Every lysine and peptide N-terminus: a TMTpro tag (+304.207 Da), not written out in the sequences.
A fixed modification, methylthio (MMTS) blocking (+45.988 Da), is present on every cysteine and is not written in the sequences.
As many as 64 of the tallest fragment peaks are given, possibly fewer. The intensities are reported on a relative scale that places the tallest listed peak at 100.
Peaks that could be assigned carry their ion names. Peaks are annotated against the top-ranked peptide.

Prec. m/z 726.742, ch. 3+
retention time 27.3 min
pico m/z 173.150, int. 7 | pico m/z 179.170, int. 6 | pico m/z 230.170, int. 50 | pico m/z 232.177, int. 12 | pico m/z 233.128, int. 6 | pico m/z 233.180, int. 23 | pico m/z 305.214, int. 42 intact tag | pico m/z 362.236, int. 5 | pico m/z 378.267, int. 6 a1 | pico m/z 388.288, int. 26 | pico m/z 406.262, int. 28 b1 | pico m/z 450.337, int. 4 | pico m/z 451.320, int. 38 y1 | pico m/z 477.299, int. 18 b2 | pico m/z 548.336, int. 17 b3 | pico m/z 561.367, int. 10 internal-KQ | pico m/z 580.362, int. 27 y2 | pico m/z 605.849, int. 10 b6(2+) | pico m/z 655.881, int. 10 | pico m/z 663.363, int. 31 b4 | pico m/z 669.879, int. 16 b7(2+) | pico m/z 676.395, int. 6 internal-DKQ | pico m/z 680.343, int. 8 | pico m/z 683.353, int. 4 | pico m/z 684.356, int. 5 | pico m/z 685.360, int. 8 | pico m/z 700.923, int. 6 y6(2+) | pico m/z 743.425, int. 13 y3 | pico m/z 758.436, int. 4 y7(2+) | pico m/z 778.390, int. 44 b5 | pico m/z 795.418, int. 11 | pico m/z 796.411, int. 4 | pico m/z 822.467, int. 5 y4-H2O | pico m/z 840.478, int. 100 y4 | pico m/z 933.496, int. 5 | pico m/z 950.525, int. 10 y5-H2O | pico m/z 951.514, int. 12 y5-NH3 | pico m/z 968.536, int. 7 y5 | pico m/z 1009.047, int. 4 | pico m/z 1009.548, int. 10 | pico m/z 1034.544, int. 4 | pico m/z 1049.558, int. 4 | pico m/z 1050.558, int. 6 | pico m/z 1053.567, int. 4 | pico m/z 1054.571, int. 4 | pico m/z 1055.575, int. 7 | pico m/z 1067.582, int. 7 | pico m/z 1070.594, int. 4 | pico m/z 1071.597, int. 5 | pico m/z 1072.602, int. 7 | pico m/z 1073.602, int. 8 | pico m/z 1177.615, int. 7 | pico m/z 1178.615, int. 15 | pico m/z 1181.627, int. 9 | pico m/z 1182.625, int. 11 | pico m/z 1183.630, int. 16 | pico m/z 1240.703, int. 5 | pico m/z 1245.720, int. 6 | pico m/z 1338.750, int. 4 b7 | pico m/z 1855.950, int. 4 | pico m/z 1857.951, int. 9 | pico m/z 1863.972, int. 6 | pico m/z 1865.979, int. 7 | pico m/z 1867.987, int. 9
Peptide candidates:
1. TAADDKQPYEK - 99%
Mods: only the fixed ones; Monoisotopic mass: 2177.2150 Da; Explained intensity: 55%; Bonds covered: 10 of 10; Specificity: one end was not made by the enzyme

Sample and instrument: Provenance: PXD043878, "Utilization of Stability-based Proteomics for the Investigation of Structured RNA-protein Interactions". organism=Homo sapiens. Experimental condition: strain: LNCaP; material: nuclear lysate. Protein cleavage by trypsin. Spectra were recorded on Orbitrap Exploris 480 using HCD fragmentation.